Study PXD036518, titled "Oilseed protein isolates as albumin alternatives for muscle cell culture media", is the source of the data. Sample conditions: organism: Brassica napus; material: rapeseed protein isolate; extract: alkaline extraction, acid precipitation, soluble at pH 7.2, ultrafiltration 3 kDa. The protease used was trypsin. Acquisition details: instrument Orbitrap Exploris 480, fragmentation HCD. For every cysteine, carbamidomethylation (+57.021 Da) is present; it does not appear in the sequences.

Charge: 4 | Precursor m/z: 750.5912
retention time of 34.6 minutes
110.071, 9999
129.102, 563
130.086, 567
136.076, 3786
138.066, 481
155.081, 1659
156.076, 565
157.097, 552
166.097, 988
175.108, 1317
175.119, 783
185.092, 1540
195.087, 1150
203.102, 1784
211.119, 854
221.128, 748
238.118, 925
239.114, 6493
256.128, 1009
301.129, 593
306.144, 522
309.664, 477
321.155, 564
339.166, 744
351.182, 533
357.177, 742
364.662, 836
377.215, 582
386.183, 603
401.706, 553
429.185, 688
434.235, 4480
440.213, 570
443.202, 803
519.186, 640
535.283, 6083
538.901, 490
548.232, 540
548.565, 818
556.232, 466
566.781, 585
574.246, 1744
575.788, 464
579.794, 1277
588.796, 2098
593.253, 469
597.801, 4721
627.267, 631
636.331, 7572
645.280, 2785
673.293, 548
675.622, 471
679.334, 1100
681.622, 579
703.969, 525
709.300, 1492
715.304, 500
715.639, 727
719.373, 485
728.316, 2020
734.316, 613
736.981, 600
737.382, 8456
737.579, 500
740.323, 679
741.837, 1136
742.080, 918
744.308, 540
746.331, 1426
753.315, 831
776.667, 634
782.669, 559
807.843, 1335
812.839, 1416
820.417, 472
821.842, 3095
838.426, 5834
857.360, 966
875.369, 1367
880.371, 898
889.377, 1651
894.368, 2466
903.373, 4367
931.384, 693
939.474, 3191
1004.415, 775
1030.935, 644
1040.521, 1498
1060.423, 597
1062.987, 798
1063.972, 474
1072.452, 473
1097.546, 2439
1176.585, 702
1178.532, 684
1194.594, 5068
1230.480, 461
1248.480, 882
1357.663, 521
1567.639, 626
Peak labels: 175.119: y1, 377.215: y3, 434.235: y4, 535.283: y5, 636.331: y6, 737.382: y7, 838.426: y8, 939.474: y9, 1040.521: y10, 1097.546: y11, 1194.594: y12, 597.801: y12++, 1357.663: y13, 679.334: y13++, 1062.987: y19++, 239.114: b2, 386.183: b3, 443.202: b4, 574.246: b5, 645.280: b6, 746.331: b7, 875.369: b8, 1004.415: b9, 1248.480: b11, 753.315: b13++, 821.842: b14++, 548.232: b14+++, 903.373: b15++, 1030.935: b18++, 309.664: y6-H2O++, 719.373: y7-H2O, 820.417: y8-H2O, 1176.585: y12-H2O, 588.796: y12-H2O++, 556.232: b5-H2O, 627.267: b6-H2O, 728.316: b7-H2O, 364.662: b7-H2O++, 857.360: b8-H2O, 429.185: b8-H2O++, 1230.480: b11-H2O, 744.308: b13-H2O++, 812.839: b14-H2O++, 894.368: b15-H2O++, 1072.452: b19-H2O++, 211.119: a2, 155.081: internal-PG, 175.108: internal-TT-CO, 185.092: internal-TT-H2O, 203.102: internal-TT, 238.118: internal-PGT-H2O, 256.128: internal-PGT, 301.129: internal-HY, 306.144: internal-TFG, 357.177: internal-PGTT, 110.071: Imm-H, 136.076: Imm-Y, 548.565: b14+++ 13C
Proposed peptide: HTFGMATEEEDKEHYPGTTTTTTGTTR
Confidence: high
PTMs: none; Elemental formula: C125H191N35O49S; Calculated mass: 2998.3251 Da; Matched intensity: 80%; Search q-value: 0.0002; Neutral mass: 2998.336 Da; Stretches of unproven order: H1-T2, E10-D11, K12-E13